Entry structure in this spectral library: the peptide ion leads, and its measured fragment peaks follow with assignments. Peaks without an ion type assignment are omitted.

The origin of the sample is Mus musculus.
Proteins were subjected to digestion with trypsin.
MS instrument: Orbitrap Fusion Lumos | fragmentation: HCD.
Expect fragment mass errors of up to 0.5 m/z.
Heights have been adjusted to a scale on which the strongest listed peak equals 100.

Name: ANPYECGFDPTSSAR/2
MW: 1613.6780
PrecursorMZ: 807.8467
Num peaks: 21
136.18 13 immonium Y
157.07 18 y1-H2O
175.04 15 y1
186.09 21 b2
283.14 16 b3
618.29 100 y6
619.27 23 y6 isotope
715.43 55 y13^2
733.40 26 y7
734.32 14 y7 isotope
772.34 11 y14^2
880.47 11 y8
937.50 29 y9
938.54 11 y9 isotope
1040.53 54 y10
1041.51 33 y10 isotope
1169.58 76 y11
1170.58 26 y11 isotope
1332.66 29 y12
1429.62 15 y13
1430.71 12 y13 isotope
Est. probability: 99%